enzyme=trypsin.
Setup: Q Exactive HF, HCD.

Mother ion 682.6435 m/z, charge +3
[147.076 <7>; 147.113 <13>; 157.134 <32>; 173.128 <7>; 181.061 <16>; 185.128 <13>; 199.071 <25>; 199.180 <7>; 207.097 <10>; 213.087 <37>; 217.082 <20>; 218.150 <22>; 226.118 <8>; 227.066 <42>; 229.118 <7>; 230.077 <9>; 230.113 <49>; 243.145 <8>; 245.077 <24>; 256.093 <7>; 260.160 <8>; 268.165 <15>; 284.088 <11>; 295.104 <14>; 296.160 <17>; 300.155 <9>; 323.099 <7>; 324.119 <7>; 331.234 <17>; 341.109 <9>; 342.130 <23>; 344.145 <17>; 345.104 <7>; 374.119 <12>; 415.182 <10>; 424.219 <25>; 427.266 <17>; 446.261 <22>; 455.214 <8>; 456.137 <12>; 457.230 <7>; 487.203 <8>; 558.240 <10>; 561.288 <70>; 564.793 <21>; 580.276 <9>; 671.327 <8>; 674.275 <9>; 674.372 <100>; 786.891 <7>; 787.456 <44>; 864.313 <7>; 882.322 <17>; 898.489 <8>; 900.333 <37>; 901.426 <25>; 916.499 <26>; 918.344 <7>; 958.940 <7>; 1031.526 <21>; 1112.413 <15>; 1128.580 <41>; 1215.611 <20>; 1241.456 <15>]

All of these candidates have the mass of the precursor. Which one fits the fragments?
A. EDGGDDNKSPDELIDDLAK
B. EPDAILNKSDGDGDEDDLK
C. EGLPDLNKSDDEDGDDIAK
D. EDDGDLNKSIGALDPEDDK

A, namely EDGGDDNKSPDELIDDLAK.

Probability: 99%
Peak assignments: 147.113 (y1 +K), 218.150 (y2 +A), 331.234 (y3 +L), 446.261 (y4 +D), 561.288 (y5 +D), 674.372 (y6 +I), 787.456 (y7 +L), 916.499 (y8 +E), 1031.526 (y9 +D), 1128.580 (y10 +P), 564.793 (y10++), 1215.611 (y11 +S), 786.891 (y14++ +DNK), 901.426 (y17++ +GGD), 958.940 (y18++ +D), 245.077 (b2 +ED), 918.344 (b9), 898.489 (y8-H2O), 227.066 (b2-H2O), 284.088 (b3-H2O), 341.109 (b4-H2O), 456.137 (b5-H2O), 900.333 (b9-H2O), 1112.413 (b11-H2O), 1241.456 (b12-H2O), 217.082 (a2), 157.134 (internal LA-CO), 185.128 (internal LA), 213.087 (internal PD), 229.118 (internal ID), 230.077 (internal DN), 243.145 (internal NK), 300.155 (internal DLA), 324.119 (internal PDE-H2O), 342.130 (internal PDE), 344.145 (internal IDD), 345.104 (internal DDN), 415.182 (internal DDLA), 455.214 (internal PDEL), 457.230 (internal LIDD)